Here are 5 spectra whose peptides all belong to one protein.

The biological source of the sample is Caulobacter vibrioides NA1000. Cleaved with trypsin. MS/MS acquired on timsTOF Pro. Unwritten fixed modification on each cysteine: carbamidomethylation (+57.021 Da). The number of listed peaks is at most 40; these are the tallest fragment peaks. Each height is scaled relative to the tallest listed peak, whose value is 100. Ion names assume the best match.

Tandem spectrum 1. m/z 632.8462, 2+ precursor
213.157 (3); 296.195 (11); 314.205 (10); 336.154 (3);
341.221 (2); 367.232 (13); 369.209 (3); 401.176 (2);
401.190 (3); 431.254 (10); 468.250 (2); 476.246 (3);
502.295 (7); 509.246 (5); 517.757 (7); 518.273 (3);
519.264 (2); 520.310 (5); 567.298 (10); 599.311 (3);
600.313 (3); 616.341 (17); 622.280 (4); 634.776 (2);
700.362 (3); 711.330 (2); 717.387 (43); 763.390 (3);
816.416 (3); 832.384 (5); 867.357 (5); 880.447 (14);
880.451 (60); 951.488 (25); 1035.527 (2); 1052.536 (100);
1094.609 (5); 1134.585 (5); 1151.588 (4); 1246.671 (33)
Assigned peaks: y4 = 431.254, y5 +A = 502.295, y6 +N = 616.341, y7 +T = 717.387, y8 +Y = 880.451, y9 +A = 951.488, y9++ = 476.246, y10 +T = 1052.536, y11 +V = 1151.588, b2 +LV = 213.157, b3 +T = 314.205, b7 = 763.390, y6-NH3 = 599.311, y7-NH3 = 700.362, y10-NH3 = 1035.527, y10-H2O++ = 517.757, y11-NH3 = 1134.585, y11-H2O++ = 567.298, b3-H2O = 296.195, b4-H2O = 367.232, b8-H2O = 816.416, internal TAY = 336.154, internal TNAN = 401.176
Rank 1: LVTAYTNANLGK (prob. 99%)

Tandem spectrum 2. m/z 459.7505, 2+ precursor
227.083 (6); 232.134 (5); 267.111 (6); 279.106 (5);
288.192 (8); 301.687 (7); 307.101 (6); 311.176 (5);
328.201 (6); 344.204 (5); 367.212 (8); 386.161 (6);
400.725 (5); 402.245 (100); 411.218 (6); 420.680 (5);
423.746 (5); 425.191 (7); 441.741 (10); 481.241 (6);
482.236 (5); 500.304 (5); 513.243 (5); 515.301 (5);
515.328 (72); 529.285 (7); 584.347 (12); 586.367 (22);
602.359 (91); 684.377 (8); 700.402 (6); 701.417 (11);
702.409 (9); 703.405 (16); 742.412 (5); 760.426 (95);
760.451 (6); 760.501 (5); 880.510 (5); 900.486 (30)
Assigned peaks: y4 = 402.245, y5 +L = 515.328, y6 +S = 602.359, y6++ = 301.687, y7 +T = 703.405, y8 +G = 760.426, y3-NH3 = 328.201, y6-H2O = 584.347, y8-H2O = 742.412, b5-H2O = 386.161
Rank 1: GTGTSLGIGR (prob. 99%)

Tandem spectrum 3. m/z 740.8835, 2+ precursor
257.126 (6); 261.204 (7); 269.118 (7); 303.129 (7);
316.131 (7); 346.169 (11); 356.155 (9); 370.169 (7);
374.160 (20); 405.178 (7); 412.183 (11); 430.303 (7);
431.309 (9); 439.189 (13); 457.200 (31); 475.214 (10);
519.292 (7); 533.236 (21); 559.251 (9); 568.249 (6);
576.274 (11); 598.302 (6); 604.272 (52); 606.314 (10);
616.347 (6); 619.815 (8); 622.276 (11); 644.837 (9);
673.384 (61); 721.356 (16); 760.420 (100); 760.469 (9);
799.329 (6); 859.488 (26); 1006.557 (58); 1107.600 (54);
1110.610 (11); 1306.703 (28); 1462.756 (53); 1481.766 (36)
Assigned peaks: y4 = 430.303, y7 +GAD = 673.384, y8 +S = 760.420, y9 +V = 859.488, y10 +F = 1006.557, y11 +T = 1107.600, y14 +AGA = 1306.703, b4 = 303.129, b6 +AT = 475.214, b7 +F = 622.276, b8 +V = 721.356, b5-H2O = 356.155, b6-H2O = 457.200, b7-H2O = 604.272
Rank 1: SSAGATFVSGADAVIK (prob. 99%)

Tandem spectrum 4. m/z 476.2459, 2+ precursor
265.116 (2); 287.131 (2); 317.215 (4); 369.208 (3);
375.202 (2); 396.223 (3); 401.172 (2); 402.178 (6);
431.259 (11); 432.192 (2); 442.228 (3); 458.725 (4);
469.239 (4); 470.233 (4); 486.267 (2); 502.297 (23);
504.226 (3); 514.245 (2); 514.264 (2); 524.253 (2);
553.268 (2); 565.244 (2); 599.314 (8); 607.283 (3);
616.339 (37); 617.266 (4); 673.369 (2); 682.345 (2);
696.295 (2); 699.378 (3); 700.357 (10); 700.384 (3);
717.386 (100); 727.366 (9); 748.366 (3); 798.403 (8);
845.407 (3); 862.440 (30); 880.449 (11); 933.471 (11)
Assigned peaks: y3 +LGK = 317.215, y4 +N = 431.259, y5 +A = 502.297, y6 +N = 616.339, y7 +T = 717.386, y8 +Y = 880.449, b7 = 748.366, y6-NH3 = 599.314, y7-H2O = 699.378, y7-NH3 = 700.357, y8-H2O = 862.440, b6-H2O = 617.266, internal YT = 265.116, internal TNA = 287.131
Rank 1: AYTNANLGK (prob. 99%)

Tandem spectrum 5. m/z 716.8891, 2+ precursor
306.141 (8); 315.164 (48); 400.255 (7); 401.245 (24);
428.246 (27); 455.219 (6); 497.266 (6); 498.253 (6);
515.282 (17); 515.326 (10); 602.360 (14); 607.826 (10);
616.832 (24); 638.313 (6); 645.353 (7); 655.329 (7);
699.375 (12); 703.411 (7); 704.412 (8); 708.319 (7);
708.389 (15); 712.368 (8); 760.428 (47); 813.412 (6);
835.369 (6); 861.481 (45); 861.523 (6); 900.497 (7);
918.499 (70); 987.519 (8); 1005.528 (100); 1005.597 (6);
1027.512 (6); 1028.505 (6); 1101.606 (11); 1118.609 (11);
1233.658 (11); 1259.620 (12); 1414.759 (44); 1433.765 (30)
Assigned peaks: y5 = 515.326, y6 +S = 602.360, y7 +T = 703.411, y8 +G = 760.428, y9 +T = 861.481, y10 +G = 918.499, y11 +S = 1005.528, y12 +L = 1118.609, y13++ +N = 616.832, b3 +TVN = 315.164, b4 +L = 428.246, b5 +S = 515.282, y10-H2O = 900.497, y11-H2O = 987.519, y12-NH3 = 1101.606, y13-H2O++ = 607.826, b5-H2O = 497.266, b5-NH3 = 498.253, b7-H2O = 655.329, b8-H2O = 712.368, b9-H2O = 813.412, a4 = 400.255, parent-NH3++ = 708.389
Rank 1: TVNLSGTGTSLGIGR (prob. 99%)

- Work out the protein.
  S-layer protein (rsaA, P35828).

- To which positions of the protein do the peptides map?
  LVTAYTNANLGK (8-19), AYTNANLGK (11-19), TVNLSGTGTSLGIGR (515-529), GTGTSLGIGR (520-529), SSAGATFVSGADAVIK (991-1006).

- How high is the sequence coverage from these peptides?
  43 of the 1026 residues, or 4%.